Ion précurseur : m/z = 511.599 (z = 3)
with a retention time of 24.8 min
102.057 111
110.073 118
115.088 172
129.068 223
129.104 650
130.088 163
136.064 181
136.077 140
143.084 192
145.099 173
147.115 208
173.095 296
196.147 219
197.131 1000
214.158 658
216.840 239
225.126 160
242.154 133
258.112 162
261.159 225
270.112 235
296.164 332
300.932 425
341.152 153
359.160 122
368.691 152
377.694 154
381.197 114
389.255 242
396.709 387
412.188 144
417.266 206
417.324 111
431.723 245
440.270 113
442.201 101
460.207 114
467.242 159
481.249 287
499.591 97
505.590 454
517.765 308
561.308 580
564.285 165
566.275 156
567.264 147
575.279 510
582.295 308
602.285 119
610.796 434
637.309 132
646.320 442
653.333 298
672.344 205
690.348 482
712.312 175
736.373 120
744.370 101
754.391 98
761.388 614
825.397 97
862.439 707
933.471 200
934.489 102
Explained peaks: {"y(1) +K": 147.12, "y(2) +N": 261.16, "y(3) +K": 389.26, "y(5) +GD": 561.31, "y(6) +E": 690.35, "y(7) +A": 761.39, "y(7)^2+": 381.20, "y(8) +T": 862.44, "y(8)^2+": 431.72, "y(9) +A": 933.47, "y(9)^2+": 467.24, "y(10)^2+ +T": 517.77, "y(11)^2+ +D": 575.28, "y(12)^2+ +A": 610.80, "y(13)^2+ +A": 646.32, "b(2) +QI": 242.15, "y(1)-H2O": 129.10, "y(1)-NH3": 130.09, "y(6)-H2O": 672.34, "y(7)-NH3": 744.37, "y(11)-H2O^2+": 566.28, "y(12)-NH3^2+": 602.29, "y(13)-H2O^2+": 637.31, "b(2)-NH3": 225.13, "b(3)-NH3": 296.16, "b(5)-H2O": 481.25, "b(6)-H2O": 582.30, "b(7)-H2O": 653.33, "b(8)-H2O": 754.39, "a(2)": 214.16, "precursor-H2O^3+": 505.59, "internal AA-CO": 115.09, "internal AA": 143.08, "internal TA-CO": 145.10, "internal TA": 173.10, "internal AAD": 258.11, "internal AADT": 359.16, "imm. E": 102.06}
Hits:
#1 QIAADTATAEGDKNK - 99%
Calculated mass: 1531.7478 Da
Share of listed intensity explained: 67%
Cleavages seen: 12 of 14
Protein match: Peptidoglycan DD-metalloendopeptidase family protein (RAK27_03145, A0AAW9JQR9)
Precursor neutral mass: 1531.775 Da

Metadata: Recorded for this sample: material: bacterial cells; medium: meat simulation medium; time: exponential growth phase. Proteolysis was carried out with trypsin. How were the spectra acquired? On Q Exactive HF-X, using HCD.